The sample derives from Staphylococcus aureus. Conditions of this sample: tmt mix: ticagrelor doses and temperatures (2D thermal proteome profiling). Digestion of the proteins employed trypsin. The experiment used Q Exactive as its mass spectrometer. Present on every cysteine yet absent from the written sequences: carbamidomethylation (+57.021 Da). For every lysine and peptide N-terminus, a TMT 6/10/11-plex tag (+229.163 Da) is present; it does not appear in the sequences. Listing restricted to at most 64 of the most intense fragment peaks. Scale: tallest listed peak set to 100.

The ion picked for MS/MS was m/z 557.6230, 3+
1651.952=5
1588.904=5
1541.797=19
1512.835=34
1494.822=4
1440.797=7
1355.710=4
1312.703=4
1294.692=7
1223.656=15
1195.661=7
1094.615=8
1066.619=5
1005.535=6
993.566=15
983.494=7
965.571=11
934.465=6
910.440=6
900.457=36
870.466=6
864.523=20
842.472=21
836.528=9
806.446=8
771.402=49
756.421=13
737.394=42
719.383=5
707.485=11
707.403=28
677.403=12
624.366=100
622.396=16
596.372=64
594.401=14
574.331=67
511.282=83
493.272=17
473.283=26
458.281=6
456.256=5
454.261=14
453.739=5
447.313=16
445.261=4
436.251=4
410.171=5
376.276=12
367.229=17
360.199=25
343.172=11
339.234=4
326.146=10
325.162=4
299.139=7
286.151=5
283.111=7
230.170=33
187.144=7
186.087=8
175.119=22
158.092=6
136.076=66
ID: HSGLM(ox)YYTIGQR
Confidence in the match: secure
Modified residues: oxidation on M5
Formula: C71[13C]4H116N19[15N]O21S
Monoisotopic mass: 1669.8449 Da
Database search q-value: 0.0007
Species: Staphylococcus aureus
Observed mass: 1669.847 Da
Order taken from the database: G10-Q11
Marked peaks:
b4: 624.366
b3: 511.282
y5: 574.331
immonium Y: 136.076
a4: 596.372
b5: 771.402
y6: 737.394
y7: 900.457
intact tag: 230.170
b5-CH4SO: 707.403
y4: 473.283
y3: 360.199
y1: 175.119
b1: 367.229
b3-H2O: 493.272
b2: 454.261
y3-NH3: 343.172
internal GQ: 186.087
y8-CH4SO: 983.494
y1-NH3: 158.092
b6: 934.465
b6-CH4SO: 870.466
y4-NH3: 456.256
y6-H2O: 719.383
y2-NH3: 286.151
b2-H2O: 436.251
a1: 339.234